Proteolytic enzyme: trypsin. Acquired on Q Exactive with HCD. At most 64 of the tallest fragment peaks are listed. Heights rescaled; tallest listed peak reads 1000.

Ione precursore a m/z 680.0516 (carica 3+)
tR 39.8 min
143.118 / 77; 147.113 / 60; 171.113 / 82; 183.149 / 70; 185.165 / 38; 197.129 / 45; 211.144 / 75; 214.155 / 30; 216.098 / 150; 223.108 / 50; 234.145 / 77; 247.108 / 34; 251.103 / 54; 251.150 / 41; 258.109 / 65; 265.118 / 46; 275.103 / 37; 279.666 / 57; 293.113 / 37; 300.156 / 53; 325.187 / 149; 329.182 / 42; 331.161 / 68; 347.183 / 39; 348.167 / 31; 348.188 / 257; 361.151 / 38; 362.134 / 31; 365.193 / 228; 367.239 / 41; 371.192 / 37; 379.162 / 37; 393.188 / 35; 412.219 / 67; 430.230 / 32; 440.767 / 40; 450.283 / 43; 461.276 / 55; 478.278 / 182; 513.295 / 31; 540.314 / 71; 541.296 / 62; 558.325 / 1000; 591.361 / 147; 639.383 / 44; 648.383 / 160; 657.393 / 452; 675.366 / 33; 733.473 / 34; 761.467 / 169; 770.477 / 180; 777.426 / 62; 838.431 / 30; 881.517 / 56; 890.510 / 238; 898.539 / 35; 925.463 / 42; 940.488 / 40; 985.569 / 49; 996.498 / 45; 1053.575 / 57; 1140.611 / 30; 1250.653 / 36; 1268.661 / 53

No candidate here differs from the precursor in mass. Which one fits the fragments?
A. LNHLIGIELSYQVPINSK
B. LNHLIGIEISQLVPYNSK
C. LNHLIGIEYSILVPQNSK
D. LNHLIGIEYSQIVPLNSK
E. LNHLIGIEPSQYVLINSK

Final answer: D, LNHLIGIEYSQIVPLNSK. Matched b and y ions: 13 for A, 9 for B, 13 for C, 19 for D and 10 for E.

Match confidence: 99%
Marked peaks: 147.113 y1; 234.145 y2; 348.188 y3; 461.276 y4; 558.325 y5; 279.666 y5^2; 657.393 y6; 770.477 y7; 898.539 y8; 985.569 y9; 365.193 b3; 478.278 b4; 591.361 b5; 648.383 b6; 761.467 b7; 890.510 b8; 1053.575 b9; 1140.611 b10; 1268.661 b11; 331.161 y3-NH3; 540.314 y5-H2O; 541.296 y5-NH3; 639.383 y6-H2O; 881.517 y8-NH3; 440.767 y8-H2O^2; 347.183 b3-H2O; 348.167 b3-NH3; 1250.653 b11-H2O; 450.283 a4; 733.473 a7; 183.149 PL-CO internal; 197.129 VP internal; 211.144 PL internal; 216.098 SQ internal; 223.108 YS-CO internal; 251.103 YS internal; 251.150 HL internal; 265.118 EY-CO internal; 275.103 EY-H2O internal; 293.113 EY internal; 325.187 PLN internal; 329.182 SQI internal; 361.151 YSQ-H2O internal; 379.162 YSQ internal; 412.219 PLNS internal
Probable second peptide in the scan: IGEAIFKDGIASYDNSVIK, 3+, precursor 680.69. Ions: 171.113 b2; 300.156 b3; 371.192 b4; 675.366 y6; 838.431 y7; 925.463 y8; 996.498 y9